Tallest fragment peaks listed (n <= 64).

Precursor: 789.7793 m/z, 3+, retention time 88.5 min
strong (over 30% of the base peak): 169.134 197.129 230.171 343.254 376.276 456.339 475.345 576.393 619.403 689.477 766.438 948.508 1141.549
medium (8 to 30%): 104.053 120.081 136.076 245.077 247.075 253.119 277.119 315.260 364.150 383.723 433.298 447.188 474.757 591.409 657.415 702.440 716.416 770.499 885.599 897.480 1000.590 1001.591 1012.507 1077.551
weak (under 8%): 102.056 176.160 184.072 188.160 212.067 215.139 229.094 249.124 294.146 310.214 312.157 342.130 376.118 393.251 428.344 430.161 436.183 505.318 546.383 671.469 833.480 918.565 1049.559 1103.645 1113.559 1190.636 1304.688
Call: (tmt)-ILYM(ox)MDEINNPVLTVK(tmt) (confidence 99%)
Mods: a TMT 6/10/11-plex tag on the N-terminus, oxidation on M4 and a TMT 6/10/11-plex tag on K16 | Elemental formula: C101[13C]8H181N21[15N]2O30S2 | Calculated monoisotopic mass: 2366.2995 Da | Intensity explained: 77% | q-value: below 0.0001 | Neutral mass: 2366.316 Da | Order not fixed by the main ion series: I8-N10, P11-V12
Explained peaks: 102.056 -> immonium E | 104.053 -> immonium M | 136.076 -> immonium Y | 169.134 -> internal PV-CO | 197.129 -> internal PV | 215.139 -> internal LT | 229.094 -> internal NN | 230.171 -> whole tag | 245.077 -> internal DE | 247.075 -> internal MD | 310.214 -> internal PVL | 315.260 -> a(1) | 343.254 -> b(1) | 376.118 -> internal MDE | 376.276 -> y(1) | 428.344 -> a(2) | 456.339 -> b(2) | 475.345 -> y(2) | 576.393 -> y(3) | 591.409 -> a(3) | 619.403 -> b(3) | 671.469 -> y(4)-H2O | 689.477 -> y(4) | 702.440 -> b(4)-CH4SO | 766.438 -> b(4) | 833.480 -> b(5)-CH4SO | 885.599 -> y(6) | 897.480 -> b(5) | 948.508 -> b(6)-CH4SO | 1012.507 -> b(6) | 1077.551 -> b(7)-CH4SO | 1113.559 -> a(7) | 1141.549 -> b(7) | 1190.636 -> b(8)-CH4SO

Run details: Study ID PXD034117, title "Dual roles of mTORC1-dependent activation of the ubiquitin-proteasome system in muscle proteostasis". Sample species: Mus musculus. Enzyme used for proteolysis: trypsin. The data come from Q Exactive HF.